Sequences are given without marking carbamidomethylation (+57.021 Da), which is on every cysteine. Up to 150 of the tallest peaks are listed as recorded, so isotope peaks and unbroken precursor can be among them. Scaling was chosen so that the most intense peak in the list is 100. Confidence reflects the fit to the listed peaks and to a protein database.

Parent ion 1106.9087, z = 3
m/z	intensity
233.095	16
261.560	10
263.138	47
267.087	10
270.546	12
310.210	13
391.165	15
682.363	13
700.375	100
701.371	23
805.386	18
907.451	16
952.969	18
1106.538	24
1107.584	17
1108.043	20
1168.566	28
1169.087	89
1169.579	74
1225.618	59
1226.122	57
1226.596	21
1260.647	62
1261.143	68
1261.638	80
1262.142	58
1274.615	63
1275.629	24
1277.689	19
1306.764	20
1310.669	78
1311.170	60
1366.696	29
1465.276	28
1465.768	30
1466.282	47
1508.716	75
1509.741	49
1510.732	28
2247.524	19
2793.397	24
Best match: MTGTPVLVALGDFLGGPLAPHPYQGEPPSMLR
Confidence: very likely, 90%
Not ruled out: -
Formula: C151H236N38O42S2
Share of listed intensity explained: 41%
From protein: Kelch-like protein 42 (KLHL42, Q9P2K6)
Position in protein: 190-221
Neutral mass: 3317.704 Da
Labelled peaks:
- 233.095: b2
- 310.210: int(PVL)
- 391.165: b4
- 682.363: b7-H2O
- 700.375: b7
- 1168.566: y22^2
- 1260.647: y24^2
- 1261.143: y24^2 13C
- 1261.638: y24^2 13C2
- 1262.142: y24^2 13C3
- 1274.615: y11
- 1275.629: y11 13C
- 1366.696: y26^2
- 1508.716: y13

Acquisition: Taxon: Homo sapiens. The sample: strain: LoVo. Proteins were proteolysed with trypsin. Dissociation method: HCD.